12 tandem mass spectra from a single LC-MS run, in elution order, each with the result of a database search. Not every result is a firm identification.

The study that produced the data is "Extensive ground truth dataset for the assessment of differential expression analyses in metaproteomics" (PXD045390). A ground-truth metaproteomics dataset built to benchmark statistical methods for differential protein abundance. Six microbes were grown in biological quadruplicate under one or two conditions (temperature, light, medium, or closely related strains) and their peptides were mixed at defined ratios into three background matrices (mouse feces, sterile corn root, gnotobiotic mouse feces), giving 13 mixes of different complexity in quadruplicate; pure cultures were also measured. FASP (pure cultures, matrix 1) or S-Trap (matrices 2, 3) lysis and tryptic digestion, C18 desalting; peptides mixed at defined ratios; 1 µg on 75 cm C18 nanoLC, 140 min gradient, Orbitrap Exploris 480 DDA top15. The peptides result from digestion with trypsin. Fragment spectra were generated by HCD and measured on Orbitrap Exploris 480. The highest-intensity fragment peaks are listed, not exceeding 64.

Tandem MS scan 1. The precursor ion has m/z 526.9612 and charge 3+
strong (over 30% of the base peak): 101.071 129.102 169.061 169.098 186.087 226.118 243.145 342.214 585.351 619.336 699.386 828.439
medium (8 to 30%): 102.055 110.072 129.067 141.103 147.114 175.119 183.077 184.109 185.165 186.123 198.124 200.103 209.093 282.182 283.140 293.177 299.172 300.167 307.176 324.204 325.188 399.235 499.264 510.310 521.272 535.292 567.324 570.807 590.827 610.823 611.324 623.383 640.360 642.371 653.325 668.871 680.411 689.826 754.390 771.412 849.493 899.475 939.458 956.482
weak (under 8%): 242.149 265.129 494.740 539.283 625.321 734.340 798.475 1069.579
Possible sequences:
- NKVPALQENPQK[Carbamidomethyl]R - more likely than not
Neutral mass: 1577.862 Da
Marked peaks: 175.12 is y1, 585.35 is y4, 293.18 is y4(2+), 699.39 is y5, 828.44 is y6, 956.48 is y7, 1069.58 is y8, 535.29 is y8(2+), 570.81 is y9(2+), 619.34 is y10(2+), 668.87 is y11(2+), 243.15 is b2, 342.21 is b3, 510.31 is b5, 623.38 is b6, 939.46 is y7-NH3, 610.82 is y10-NH3(2+), 226.12 is b2-NH3, 324.20 is b3-H2O, 325.19 is b3-NH3, 141.10 is internal-PA-CO, 169.10 is internal-PA, 242.15 is internal-LQ, 282.18 is internal-PAL, 539.28 is internal-PALQE, 653.33 is internal-PALQEN, 101.07 is imm. Q, 102.06 is imm. E, 611.32 is y10-NH3(2+) 13C

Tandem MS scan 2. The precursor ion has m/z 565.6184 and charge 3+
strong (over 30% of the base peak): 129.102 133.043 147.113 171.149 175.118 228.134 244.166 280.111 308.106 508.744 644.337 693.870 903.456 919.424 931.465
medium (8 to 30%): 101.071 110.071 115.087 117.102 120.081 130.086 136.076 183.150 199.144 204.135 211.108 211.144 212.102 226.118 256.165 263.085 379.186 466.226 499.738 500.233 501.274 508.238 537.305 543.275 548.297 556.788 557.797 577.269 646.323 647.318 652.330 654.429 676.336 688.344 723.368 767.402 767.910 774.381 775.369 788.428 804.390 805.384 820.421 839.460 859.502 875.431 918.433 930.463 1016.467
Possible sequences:
- C[Carbamidomethyl]FVTRPQGGETLSNK selected as M+1 - more likely than not
- YTGRPAAASPATGLM[Oxidation]SK - less likely
Neutral mass: 1693.833 Da (M+1 peak)
Marked peaks (first sequence): 147.11 is y1, 644.34 is y12(2+), 693.87 is y13(2+), 767.40 is y14(2+), 308.11 is b2, 129.10 is y1-H2O, 130.09 is y1-NH3, 133.04 is a1, 280.11 is a2, 101.07 is imm. Q, 120.08 is imm. F, 767.91 is y14(2+) 13C

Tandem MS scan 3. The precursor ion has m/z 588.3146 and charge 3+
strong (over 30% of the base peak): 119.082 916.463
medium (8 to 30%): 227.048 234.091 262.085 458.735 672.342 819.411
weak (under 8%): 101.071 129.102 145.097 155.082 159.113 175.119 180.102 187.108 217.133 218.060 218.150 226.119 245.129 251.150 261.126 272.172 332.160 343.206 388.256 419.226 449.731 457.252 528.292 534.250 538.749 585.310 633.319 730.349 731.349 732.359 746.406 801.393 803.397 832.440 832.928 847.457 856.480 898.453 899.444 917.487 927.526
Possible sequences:
- VSISK[Carbamidomethyl]ENTTIVDGSGAK - more likely than not
Neutral mass: 1761.922 Da
Marked peaks: 218.15 is y2, 419.23 is y5, 534.25 is y6, 633.32 is y7, 746.41 is y8, 847.46 is y9, 732.36 is y14(2+), 832.44 is y16(2+), 187.11 is b2, 916.46 is b8, 458.74 is b8(2+), 129.10 is y1-H2O, 898.45 is b8-H2O, 899.44 is b8-NH3, 449.73 is b8-H2O(2+), 159.11 is a2

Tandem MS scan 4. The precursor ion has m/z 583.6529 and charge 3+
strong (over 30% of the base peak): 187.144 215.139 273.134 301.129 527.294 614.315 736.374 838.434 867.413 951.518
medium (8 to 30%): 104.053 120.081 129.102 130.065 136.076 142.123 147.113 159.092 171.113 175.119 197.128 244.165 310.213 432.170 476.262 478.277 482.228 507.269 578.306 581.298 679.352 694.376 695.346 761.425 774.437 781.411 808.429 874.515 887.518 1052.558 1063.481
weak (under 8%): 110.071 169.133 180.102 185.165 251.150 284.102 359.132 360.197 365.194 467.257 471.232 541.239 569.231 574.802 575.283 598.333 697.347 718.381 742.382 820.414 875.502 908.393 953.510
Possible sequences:
- LHNIPSVIIM[Oxidation]PSDAPK selected as M+1 - highly likely
Monoisotopic mass: 1746.9338 Da
Neutral mass: 1747.937 Da (M+1 peak)
Order not shown by the fragments: L1-H2, P5-V7, I9-M10, P11-A14
Marked peaks: 147.11 is y1, 244.17 is y2, 614.32 is y6, 251.15 is b2, 365.19 is b3, 478.28 is b4, 761.43 is b7, 874.52 is b8, 129.10 is y1-H2O, 578.31 is y11-H2O(2+), 104.05 is imm. M, 110.07 is imm. H

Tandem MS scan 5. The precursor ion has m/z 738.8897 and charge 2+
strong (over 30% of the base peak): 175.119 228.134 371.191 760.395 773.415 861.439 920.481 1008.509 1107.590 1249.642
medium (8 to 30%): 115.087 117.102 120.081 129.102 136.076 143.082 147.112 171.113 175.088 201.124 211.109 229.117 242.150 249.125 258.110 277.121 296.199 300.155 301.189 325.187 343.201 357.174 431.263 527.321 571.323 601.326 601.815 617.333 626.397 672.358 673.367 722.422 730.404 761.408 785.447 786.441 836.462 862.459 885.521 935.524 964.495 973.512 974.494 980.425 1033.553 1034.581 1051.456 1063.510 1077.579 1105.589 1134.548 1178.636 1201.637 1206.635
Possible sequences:
- VQSELFGN[Deamidated]AVGQVK - highly likely
Monoisotopic mass: 1475.7620 Da
Neutral mass: 1475.765 Da
Order not shown by the fragments: V1-Q2, S3-L5, G7-V10, G11-V13
Marked peaks: 147.11 is y1, 431.26 is y4, 773.42 is y8, 920.48 is y9, 1249.64 is y12, 228.13 is b2, 129.10 is y1-H2O, 211.11 is b2-NH3, 120.08 is imm. F

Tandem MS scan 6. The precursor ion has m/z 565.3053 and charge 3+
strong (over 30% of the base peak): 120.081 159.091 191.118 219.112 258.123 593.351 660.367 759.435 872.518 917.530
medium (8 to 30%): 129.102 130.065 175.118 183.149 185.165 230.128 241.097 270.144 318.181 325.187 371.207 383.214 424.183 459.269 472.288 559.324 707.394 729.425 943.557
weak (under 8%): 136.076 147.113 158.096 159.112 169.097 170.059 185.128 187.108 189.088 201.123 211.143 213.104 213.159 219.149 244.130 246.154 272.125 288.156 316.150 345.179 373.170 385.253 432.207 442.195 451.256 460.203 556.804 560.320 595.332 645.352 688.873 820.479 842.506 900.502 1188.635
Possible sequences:
- AFVSTN[Deamidated]GVPINPLHAR - highly likely
Monoisotopic mass: 1692.8948 Da
From protein: Adenosine 5'-phosphosulfate reductase (cysH, Q1MJV2)
Neutral mass: 1692.894 Da
Order not shown by the fragments: A1-F2, T5-V8, P12-L13
Marked peaks: 175.12 is y1, 246.15 is y2, 383.21 is y3, 593.35 is y5, 707.39 is y6, 820.48 is y7, 917.53 is y8, 459.27 is y8(2+), 645.35 is y12(2+), 688.87 is y13(2+), 219.11 is b2, 318.18 is b3, 900.50 is y8-NH3, 191.12 is a2, 270.14 is internal-VST-H2O, 272.13 is internal-N[Deamidated]GV, 288.16 is internal-VST, 325.19 is internal-PIN, 373.17 is internal-TN[Deamidated]GV, 120.08 is imm. F

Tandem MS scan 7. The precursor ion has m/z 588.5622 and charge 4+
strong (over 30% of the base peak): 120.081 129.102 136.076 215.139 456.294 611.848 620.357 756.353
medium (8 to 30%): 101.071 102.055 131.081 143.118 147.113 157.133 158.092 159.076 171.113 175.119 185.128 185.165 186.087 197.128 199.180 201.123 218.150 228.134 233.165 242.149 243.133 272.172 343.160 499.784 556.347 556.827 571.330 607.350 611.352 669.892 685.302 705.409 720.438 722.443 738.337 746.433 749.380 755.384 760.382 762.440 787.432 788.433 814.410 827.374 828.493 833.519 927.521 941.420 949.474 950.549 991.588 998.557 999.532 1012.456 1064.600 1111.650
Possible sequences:
- TPEEVEAANAVQLADLKDPIAR selected as M+1 - almost certain
Monoisotopic mass: 2349.2176 Da
Neutral mass: 2350.220 Da (M+1 peak)
Order not shown by the fragments: T1-E6, D15-D18, P19-A21
Marked peaks: 175.12 is y1, 456.29 is y4, 927.52 is y8, 998.56 is y9, 499.78 is y9(2+), 1111.65 is y10, 620.36 is y11(2+), 669.89 is y12(2+), 705.41 is y13(2+), 762.44 is y14(2+), 685.30 is b6, 756.35 is b7, 827.37 is b8, 941.42 is b9, 1012.46 is b10, 158.09 is y1-NH3, 611.35 is y11-H2O(2+), 611.85 is y11-NH3(2+), 738.34 is b7-H2O, 171.11 is a2, 101.07 is imm. Q, 102.06 is imm. E

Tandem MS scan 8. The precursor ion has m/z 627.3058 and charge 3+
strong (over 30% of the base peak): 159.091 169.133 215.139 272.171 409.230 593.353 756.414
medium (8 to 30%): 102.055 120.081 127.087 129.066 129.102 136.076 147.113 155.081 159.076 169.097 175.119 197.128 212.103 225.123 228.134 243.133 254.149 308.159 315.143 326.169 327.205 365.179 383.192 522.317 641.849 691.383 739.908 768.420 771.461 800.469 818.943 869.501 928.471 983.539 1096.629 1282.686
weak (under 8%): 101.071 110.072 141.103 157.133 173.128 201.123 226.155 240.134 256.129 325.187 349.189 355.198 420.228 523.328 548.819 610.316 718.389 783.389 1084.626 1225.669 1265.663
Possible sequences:
- AGWVENAAQEPALVAAMK + an aluminium ion in place of three protons (+23.958 Da) (site open) - about even
Neutral mass: 1878.896 Da
Marked peaks: 147.11 is y1, 349.19 is y3, 420.23 is y4, 800.47 is y8, 783.39 is y15(2+), 129.07 is b2, 315.14 is b3, 129.10 is y1-H2O, 101.07 is a2, 102.06 is imm. E, 159.09 is imm. W

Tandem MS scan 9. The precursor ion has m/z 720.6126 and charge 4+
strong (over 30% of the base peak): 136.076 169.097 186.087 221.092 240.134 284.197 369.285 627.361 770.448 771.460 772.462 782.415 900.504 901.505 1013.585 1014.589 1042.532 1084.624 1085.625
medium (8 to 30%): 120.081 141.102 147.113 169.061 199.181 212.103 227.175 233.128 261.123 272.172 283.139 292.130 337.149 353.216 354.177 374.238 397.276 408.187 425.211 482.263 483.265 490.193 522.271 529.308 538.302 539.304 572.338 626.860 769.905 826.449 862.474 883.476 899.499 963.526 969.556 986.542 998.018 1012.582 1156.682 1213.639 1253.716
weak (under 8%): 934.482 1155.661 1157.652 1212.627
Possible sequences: no peptide assigned
Neutral mass: 2878.421 Da

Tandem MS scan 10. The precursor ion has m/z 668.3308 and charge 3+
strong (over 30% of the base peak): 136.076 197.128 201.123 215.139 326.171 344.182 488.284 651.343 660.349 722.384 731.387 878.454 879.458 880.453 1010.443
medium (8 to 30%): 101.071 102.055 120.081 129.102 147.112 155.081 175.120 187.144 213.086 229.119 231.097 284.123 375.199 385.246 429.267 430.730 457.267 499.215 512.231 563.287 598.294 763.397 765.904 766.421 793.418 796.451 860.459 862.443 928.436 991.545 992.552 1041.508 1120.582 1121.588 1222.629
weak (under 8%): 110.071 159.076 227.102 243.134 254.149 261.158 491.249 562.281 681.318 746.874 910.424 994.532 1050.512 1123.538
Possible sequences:
- DLGPEPTGNELSAAYLAER - almost certain
Monoisotopic mass: 2001.9643 Da
Neutral mass: 2001.971 Da
Order not shown by the fragments: D1-L2, G3-E5, P6-E10, A17-E18
Marked peaks: 175.12 is y1, 375.20 is y3, 488.28 is y4, 651.34 is y5, 722.38 is y6, 793.42 is y7, 880.45 is y8, 229.12 is b2, 512.23 is b5, 1010.44 is b10, 1123.54 is b11, 862.44 is y8-H2O, 201.12 is a2, 284.12 is internal-GPE, 499.22 is internal-PTGNE, 102.06 is imm. E, 136.08 is imm. Y

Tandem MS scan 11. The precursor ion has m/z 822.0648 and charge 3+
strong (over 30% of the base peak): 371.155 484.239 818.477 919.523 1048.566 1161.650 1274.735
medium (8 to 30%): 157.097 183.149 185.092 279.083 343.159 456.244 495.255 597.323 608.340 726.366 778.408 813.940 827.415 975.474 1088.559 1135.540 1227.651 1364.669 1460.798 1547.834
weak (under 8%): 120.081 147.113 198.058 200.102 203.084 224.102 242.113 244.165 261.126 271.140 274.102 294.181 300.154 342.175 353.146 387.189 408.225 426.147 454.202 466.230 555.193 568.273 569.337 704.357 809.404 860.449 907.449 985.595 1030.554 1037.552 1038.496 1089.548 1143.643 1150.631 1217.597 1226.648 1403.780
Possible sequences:
- GAAAAFSAINPANGNPMEPSFAGATK selected as M+2 - more likely than not
- GAAAAFSAINPAN[Deamidated]GNPMEPSFAGATK selected as M+1 - less likely
Neutral mass: 2463.173 Da (M+2 peak)
Marked peaks (first sequence): 147.11 is y1, 778.41 is y8, 907.45 is y9, 1038.50 is y10, 1135.54 is y11, 568.27 is y11(2+), 200.10 is b3, 271.14 is b4, 342.18 is b5, 120.08 is imm. F

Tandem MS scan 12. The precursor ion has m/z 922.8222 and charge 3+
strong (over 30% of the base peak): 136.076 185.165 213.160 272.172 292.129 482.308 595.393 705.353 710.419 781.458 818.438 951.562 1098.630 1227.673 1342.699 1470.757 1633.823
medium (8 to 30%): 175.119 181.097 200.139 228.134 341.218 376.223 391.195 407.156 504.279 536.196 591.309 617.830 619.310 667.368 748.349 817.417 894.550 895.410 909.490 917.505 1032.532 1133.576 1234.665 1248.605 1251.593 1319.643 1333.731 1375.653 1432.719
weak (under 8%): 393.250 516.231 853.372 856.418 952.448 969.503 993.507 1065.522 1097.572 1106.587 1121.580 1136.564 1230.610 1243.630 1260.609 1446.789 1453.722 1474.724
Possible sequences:
- NLIGVFHQPDLVLADTDVLNSLSER selected as M+1 - almost certain
Monoisotopic mass: 2764.4396 Da
Neutral mass: 2765.445 Da (M+1 peak)
Order not shown by the fragments: N1-L2, G4-Q8, P9-D10, S23-E24
Marked peaks: 175.12 is y1, 391.20 is y3, 504.28 is y4, 591.31 is y5, 705.35 is y6, 818.44 is y7, 917.51 is y8, 1032.53 is y9, 1133.58 is y10, 1248.61 is y11, 1319.64 is y12, 1432.72 is y13, 228.13 is b2, 341.22 is b3, 909.49 is b8, 1121.58 is b10, 1234.67 is b11, 617.83 is b11(2+), 1333.73 is b12, 667.37 is b12(2+), 1230.61 is y11-H2O, 200.14 is a2